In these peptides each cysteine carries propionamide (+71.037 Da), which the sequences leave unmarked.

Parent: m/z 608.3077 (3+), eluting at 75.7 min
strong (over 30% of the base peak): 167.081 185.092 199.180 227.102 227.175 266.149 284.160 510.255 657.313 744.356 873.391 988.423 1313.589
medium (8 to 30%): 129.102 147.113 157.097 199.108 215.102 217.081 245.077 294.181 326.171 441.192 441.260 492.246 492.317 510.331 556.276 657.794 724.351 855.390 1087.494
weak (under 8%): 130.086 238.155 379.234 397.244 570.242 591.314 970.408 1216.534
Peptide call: ILPSVPEVDESTDFFK (99%)
Modified residues: none
Elemental formula: C84H127N17O28
Precursor mass error: -1.3 ppm
Bond coverage: 10 of 15
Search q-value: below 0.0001
Protein match: 10-formyltetrahydrofolate dehydrogenase (ALDH1L1, E1BMG9)
Location: 334-349
Taxon: Bos taurus
Stretches of unproven order: P3-V5, S11-T12, D13-F14
Explained peaks:
* 129.10 = y1-H2O
* 130.09 = y1-NH3
* 147.11 = y1
* 157.10 = int(PS-CO)
* 167.08 = int(PS-H2O)
* 185.09 = int(PS)
* 199.11 = int(PE-CO)
* 199.18 = a2
* 215.10 = int(VD)
* 217.08 = int(ES)
* 227.10 = int(PE)
* 227.18 = b2
* 245.08 = int(DE)
* 266.15 = int(PSV-H2O)
* 284.16 = int(PSV)
* 294.18 = y2
* 326.17 = int(VPE)
* 397.24 = int(LPSV)
* 492.32 = b5-H2O
* 510.26 = int(PSVPE)
* 510.33 = b5
* 556.28 = y4
* 570.24 = int(PEVDE)
* 744.36 = y6
* 855.39 = y7-H2O
* 873.39 = y7
* 970.41 = y8-H2O
* 988.42 = y8
* 1087.49 = y9
* 1216.53 = y10
* 1313.59 = y11

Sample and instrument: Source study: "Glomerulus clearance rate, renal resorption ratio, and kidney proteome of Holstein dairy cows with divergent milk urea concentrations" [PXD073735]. In terms of species, the sample is from Bos taurus. Recorded for this sample: strain: German Holstein; material: kidney cortex and medulla; medium: total mixed ration, 15% crude protein. Protease: trypsin. Instrument used: Q Exactive HF.